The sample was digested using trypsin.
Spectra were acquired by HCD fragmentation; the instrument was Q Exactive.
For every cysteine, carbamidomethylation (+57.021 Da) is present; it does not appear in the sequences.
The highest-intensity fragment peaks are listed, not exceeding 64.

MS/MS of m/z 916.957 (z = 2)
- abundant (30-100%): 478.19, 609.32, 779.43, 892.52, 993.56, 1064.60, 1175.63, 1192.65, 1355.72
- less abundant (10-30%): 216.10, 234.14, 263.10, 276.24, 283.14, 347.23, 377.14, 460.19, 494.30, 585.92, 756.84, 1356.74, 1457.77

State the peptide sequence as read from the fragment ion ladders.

For precursor m/z 916.957 and charge 2+: neutral mass 1831.899 Da.

The y ions, taken from the C-terminus, build up from water plus a proton (19.018):
y2 234.14: +215.12 = a gap that fits K + S (order open)
y3 347.23: +113.09 = L/I
y4 494.30: +147.07 = F
y5 609.32: +115.02 = D
y7 779.43: +170.11 = a gap that fits A + V, or G + L/I (order open)
y8 892.52: +113.09 = L/I
y9 993.56: +101.04 = T
y10 1064.60: +71.04 = A
y11 1192.65: +128.05 = Q
y12 1355.72: +163.07 = Y
Spacing between the final y ion and MH+: 477.19 = a stretch that the mass alone does not identify

Here is the b series, read from the N-terminus and starting from a proton (1.007):
b2 263.10: +262.09 = a gap that fits D + F, or M + M (order open)
b3 377.14: +114.04 = N
b4 478.19: +101.05 = T

The steps fix <262.09>NTYQATL<170.11>DFL<215.12>, where a mass stands for residues that they leave open. Any L could be I.

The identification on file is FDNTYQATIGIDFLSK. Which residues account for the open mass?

262.09 = FD (calculated 262.095)
170.11 = GI (calculated 170.106)
215.12 = SK (calculated 215.127)
The peptide's calculated mass is 1831.899 Da.

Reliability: high, 99%
Matched peaks:
internal NT	216.10
y2	234.14
b2	263.10
y3	347.23
b3	377.14
b4-H2O	460.19
b4	478.19
y4	494.30
y5	609.32
y7	779.43
y8	892.52
y9	993.56
y10	1064.60
y11-NH3	1175.63
y11	1192.65
y12	1355.72